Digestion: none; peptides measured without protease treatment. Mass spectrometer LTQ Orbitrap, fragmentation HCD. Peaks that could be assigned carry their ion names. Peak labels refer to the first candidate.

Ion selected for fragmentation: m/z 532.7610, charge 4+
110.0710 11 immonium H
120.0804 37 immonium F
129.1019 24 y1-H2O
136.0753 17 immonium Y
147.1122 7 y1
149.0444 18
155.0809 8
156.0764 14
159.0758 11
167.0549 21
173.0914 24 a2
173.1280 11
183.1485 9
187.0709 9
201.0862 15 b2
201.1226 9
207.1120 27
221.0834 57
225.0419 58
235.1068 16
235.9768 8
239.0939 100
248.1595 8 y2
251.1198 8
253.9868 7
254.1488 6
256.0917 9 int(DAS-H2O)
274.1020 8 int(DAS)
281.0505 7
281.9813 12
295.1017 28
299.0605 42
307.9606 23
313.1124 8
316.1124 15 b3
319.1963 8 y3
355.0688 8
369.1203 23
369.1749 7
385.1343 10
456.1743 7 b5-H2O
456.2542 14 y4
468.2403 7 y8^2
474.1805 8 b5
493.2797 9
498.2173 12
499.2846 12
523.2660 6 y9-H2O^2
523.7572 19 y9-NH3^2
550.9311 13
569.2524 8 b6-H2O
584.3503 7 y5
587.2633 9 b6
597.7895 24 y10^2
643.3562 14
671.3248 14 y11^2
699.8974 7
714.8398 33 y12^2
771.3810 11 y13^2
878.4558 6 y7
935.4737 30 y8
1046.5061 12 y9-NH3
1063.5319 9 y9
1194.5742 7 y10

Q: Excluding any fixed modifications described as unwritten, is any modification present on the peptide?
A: None.

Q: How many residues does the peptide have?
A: 19 amino acid residues.

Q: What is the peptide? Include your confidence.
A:
#1 AEDASLLSFMQGYMKHATK 99%

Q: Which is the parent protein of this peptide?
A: Apolipoprotein C-III (APOC3, P02656), residues 23 to 41.